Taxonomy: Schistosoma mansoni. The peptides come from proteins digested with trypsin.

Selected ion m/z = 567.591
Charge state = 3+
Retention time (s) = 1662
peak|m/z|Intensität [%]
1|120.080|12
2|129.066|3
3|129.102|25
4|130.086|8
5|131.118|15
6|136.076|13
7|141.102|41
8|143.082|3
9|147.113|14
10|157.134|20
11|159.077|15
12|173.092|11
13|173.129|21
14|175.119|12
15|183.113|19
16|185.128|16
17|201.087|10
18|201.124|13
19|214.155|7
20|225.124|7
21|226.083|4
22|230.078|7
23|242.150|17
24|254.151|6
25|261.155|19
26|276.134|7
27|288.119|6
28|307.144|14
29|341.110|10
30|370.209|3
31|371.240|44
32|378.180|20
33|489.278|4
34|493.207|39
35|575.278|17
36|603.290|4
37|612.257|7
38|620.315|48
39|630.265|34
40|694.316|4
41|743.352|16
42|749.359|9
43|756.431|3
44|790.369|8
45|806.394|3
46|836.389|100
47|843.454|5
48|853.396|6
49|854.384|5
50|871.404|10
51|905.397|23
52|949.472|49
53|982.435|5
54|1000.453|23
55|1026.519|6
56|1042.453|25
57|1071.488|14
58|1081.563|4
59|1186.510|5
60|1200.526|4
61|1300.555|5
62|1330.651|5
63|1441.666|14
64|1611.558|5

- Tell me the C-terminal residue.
  K, that is, lysine.

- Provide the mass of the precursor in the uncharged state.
  From (m/z − 1.00728) × 3 we get 1699.751 Da.

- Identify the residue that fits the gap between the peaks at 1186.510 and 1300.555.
  Spacing 114.045 -> asparagine (N), residue mass 114.043.

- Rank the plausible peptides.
  ISAENDAEQLHN(deam)AC(cam)K [high]

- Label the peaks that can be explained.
  129.102	y1-H2O
130.086	y1-NH3
147.113	y1
173.129	a2
183.113	b2-H2O
201.124	b2
254.151	b3-H2O
288.119	internal SAE
307.144	y2
378.180	y3
493.207	y4
612.257	b6-H2O
630.265	b6
743.352	y6
854.384	y7-NH3
871.404	y7
982.435	y8-H2O
1000.453	y8
1071.488	b10
1186.510	y10
1300.555	y11